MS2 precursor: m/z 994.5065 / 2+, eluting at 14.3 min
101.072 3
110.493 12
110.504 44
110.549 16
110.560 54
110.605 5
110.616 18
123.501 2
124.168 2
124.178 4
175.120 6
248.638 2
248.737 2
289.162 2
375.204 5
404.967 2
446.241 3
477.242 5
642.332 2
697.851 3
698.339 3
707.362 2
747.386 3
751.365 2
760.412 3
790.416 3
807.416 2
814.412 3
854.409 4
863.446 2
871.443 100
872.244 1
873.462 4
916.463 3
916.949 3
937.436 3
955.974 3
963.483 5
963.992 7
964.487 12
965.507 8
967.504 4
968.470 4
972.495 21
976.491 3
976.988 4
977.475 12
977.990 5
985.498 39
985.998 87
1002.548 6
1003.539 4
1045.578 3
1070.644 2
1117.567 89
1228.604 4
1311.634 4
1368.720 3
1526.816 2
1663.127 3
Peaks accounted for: [(175.120, "y1 +R"), (289.162, "y3 +GG"), (477.242, "y5 +ST"), (814.412, "y8 +HTV"), (871.443, "y9 +G"), (1228.604, "y12 +LED"), (807.416, "y16^2"), (375.204, "b3 +VFQ"), (446.241, "b4 +A"), (760.412, "b7 +GTR"), (1002.548, "b9 +LE"), (1117.567, "b10 +D"), (1311.634, "b12 +GH"), (854.409, "y9-NH3"), (968.470, "y10-H2O"), (697.851, "b13-H2O^2"), (698.339, "b13-NH3^2"), (747.386, "b14-H2O^2"), (985.498, "parent-H2O^2"), (985.998, "parent-NH3^2"), (101.072, "imm. Q")]
Interpretation: VFQAGTRLEDGHTVSTGGR - 0.99
Mods: none | Calculated monoisotopic mass: 1986.9872 Da | Error: +5.7 ppm | Matched intensity: 56% | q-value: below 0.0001 | Precursor neutral mass: 1986.998 Da

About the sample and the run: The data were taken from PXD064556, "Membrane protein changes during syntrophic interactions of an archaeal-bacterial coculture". The study covers Nitratidesulfovibrio vulgaris str. Hildenborough and Methanococcus maripaludis S2. Experimental condition: material: whole cells; medium: CCMA medium, anaerobic, 37 °C; time: stationary phase. Proteolytic enzyme: trypsin. Measured on Orbitrap Exploris 480 (HCD).